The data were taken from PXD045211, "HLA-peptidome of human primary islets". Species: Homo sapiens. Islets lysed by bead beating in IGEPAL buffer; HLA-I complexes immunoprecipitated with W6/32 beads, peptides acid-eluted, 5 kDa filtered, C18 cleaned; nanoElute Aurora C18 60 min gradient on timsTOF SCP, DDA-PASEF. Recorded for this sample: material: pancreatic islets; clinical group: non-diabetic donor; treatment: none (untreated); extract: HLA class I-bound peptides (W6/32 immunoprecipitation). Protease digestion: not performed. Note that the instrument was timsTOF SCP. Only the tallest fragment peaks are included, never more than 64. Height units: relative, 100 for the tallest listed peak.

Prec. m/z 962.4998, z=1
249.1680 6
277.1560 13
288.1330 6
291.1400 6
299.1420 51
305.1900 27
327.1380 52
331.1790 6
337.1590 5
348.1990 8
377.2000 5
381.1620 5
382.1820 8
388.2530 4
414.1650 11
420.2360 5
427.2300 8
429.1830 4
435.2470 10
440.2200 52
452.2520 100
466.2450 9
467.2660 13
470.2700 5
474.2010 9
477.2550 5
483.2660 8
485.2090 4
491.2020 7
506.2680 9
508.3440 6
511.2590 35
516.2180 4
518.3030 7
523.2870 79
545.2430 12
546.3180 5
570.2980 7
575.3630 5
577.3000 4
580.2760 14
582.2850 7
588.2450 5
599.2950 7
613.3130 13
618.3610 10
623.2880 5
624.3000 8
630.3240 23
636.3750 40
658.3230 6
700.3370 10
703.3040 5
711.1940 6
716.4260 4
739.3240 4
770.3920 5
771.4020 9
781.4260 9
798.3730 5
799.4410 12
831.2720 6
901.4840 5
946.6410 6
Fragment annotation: y4+ 452.2520, y5+ 523.2870, y6+ 636.3750, y7+ 799.4410, b2+ 327.1380, b3+ 440.2200, b4+ 511.2590, b5+ 658.3230, y5-NH3+ 506.2680, y6-H2O+ 618.3610, y7-H2O+ 781.4260, a2+ 299.1420, a4+ 483.2660, a5+ 630.3240, int(YL) 277.1560, int(YLA) 348.1990
Best candidate: YYLAFSAK (firm)
Mods: none
Chemical formula: C48H67N9O12
Precursor mass error: +1.7 ppm
Cleavages seen: 5 of 7
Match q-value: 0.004
Organism: Homo sapiens